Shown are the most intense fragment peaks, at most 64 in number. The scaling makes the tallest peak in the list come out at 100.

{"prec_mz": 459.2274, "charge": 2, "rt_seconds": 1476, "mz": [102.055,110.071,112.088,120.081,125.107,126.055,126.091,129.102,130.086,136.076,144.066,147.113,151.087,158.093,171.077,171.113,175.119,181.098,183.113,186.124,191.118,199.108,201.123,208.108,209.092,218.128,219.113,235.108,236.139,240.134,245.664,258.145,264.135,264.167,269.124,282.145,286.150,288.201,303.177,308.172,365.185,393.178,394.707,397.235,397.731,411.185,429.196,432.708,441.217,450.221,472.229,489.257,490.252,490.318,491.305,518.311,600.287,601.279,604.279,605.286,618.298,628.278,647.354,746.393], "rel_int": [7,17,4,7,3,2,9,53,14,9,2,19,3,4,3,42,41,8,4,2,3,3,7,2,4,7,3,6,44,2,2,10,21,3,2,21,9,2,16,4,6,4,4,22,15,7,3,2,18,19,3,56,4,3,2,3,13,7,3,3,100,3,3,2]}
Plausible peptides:
- EAVEQWR | possible, 50%
- EAVEWQR | unlikely, 30%
These differ by one swap of neighbours.
Fragment matches under the best match: 102.055 (a1) | 112.088 (imm. R-NH3) | 158.093 (y1-NH3) | 175.119 (y1) | 282.145 (b3-H2O) | 394.707 (y6++) | 411.185 (b4-H2O) | 429.196 (b4) | 450.221 (precursor-H2O++) | 472.229 (y3-NH3) | 489.257 (y3) | 600.287 (y4-H2O) | 601.279 (y4-NH3) | 618.298 (y4)

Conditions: Sample organism: Homo sapiens. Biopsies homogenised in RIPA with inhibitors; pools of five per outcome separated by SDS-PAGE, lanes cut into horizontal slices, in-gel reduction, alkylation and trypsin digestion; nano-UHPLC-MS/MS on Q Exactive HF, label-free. Sample conditions: run type: fraction series; material: kidney cortex biopsy, pooled; fraction: gel slice 14. Peptides were generated by digestion with trypsin. The peptides were measured on Q Exactive HF.